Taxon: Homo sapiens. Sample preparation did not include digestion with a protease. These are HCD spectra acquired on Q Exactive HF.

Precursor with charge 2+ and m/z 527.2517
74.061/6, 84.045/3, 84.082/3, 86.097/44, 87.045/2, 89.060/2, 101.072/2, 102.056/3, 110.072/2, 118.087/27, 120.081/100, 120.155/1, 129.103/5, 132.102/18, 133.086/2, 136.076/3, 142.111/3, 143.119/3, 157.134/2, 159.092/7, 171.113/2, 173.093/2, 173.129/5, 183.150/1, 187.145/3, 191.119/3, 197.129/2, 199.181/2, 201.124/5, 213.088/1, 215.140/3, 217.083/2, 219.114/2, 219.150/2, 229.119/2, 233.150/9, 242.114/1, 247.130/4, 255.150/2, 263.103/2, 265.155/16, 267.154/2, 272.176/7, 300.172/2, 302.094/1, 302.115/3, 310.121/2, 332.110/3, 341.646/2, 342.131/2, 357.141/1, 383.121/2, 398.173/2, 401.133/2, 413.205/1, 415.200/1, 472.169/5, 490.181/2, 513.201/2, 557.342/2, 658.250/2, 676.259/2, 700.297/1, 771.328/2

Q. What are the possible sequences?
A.
* WIDDTSAFV (0.90)

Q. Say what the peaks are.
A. T immonium (74.061), L/I immonium (86.097), y(1) (118.087), F immonium (120.081), W immonium (159.092), int AF-CO (191.119), int ID-CO (201.124), int DT (217.083), int AF (219.114), int ID (229.119), y(2) (265.155), a(2) (272.176), b(2) (300.172), int DDT (332.110), b(3) (415.200), b(6)-H2O (700.297), b(7)-H2O (771.328)

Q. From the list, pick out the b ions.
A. b2 and b3.